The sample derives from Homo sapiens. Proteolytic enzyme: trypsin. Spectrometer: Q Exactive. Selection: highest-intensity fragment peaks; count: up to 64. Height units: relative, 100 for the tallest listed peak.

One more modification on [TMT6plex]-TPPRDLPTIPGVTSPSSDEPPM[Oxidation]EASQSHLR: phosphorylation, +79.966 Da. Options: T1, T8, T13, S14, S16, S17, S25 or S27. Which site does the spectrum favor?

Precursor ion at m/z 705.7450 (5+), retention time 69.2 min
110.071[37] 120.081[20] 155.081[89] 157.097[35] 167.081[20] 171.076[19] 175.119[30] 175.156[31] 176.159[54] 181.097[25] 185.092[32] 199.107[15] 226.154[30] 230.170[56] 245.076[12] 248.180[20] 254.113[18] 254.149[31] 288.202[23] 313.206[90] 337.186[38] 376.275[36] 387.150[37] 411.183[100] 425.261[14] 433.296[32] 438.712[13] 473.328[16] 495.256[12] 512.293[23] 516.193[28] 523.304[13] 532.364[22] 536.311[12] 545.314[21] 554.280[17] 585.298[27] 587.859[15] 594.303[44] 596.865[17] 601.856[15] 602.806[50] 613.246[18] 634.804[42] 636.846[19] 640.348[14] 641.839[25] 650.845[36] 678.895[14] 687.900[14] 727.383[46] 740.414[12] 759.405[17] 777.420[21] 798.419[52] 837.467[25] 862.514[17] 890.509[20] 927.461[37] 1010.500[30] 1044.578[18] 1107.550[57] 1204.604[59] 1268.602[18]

Take b(1) at 411.183, b(5)++ at 438.712 and b(6)++ at 495.256: this evidence fits T1 and not T8. With the modification on T1 there is a fit to b(1) at 411.183, b(8)++ at 594.303 and b(9)++ at 650.845; with it on T13 there is not. Compatible with b(1) at 411.183, b(8)++ at 594.303 and b(9)++ at 650.845: T1. Not compatible: S14. The modified residue is T1: [TMT6plex]-T[Phospho]PPRDLPTIPGVTSPSSDEPPM[Oxidation]EASQSHLR.

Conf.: 0.99
Peak identities: 110.071 [imm H], 175.119 [y(1)], 230.170 [whole tag], 254.149 [internal PGV], 288.202 [y(2)], 387.150 [internal PSSD], 411.183 [b(1)], 425.261 [y(3)], 438.712 [b(5)++], 495.256 [b(6)++], 512.293 [y(4)], 516.193 [internal PSSDE], 545.314 [b(8)-H3PO4++], 585.298 [b(8)-H2O++], 594.303 [b(8)++], 601.856 [b(9)-H3PO4++], 602.806 [y(11)-CH4SO++], 613.246 [internal PSSDEP], 634.804 [y(11)++], 640.348 [y(5)], 641.839 [b(9)-H2O++], 650.845 [b(9)++], 678.895 [b(11)-H3PO4++], 727.383 [y(6)], 777.420 [b(12)++], 798.419 [y(7)], 927.461 [y(8)], 1010.500 [y(9)-CH4SO], 1107.550 [y(10)-CH4SO], 1204.604 [y(11)-CH4SO], 1268.602 [y(11)]